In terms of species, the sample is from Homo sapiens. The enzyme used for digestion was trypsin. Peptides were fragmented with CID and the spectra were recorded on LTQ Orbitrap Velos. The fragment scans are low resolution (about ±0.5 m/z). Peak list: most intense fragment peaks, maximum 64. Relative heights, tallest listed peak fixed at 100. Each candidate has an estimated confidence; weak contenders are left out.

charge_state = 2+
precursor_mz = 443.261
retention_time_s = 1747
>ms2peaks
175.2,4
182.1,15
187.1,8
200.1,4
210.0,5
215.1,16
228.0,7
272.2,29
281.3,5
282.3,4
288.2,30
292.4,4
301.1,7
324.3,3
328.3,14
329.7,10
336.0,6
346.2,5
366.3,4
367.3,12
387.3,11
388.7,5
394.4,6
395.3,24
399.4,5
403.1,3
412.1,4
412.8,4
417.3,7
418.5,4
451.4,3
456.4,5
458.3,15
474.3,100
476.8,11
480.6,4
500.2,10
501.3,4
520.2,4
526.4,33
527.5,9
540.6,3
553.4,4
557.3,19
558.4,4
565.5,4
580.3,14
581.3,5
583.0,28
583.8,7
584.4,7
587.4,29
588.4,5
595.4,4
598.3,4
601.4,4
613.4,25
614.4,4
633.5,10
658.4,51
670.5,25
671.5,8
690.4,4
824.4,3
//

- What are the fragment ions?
  175.2 y1
288.2 y2
417.3 y3
474.3 y4
587.4 y5
658.4 y6
329.7 y6++
228.0 b2
598.3 b6
281.3 b3-H2O
395.3 b4-NH3
451.4 b5-H2O
580.3 b6-H2O
200.1 a2
588.4 y5 isotope

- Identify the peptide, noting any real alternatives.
  QVALGELR
ID confidence: 99%

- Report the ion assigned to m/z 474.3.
  It is y4 at m/z 474.3: the last 4 residues (GELR), charge 1+.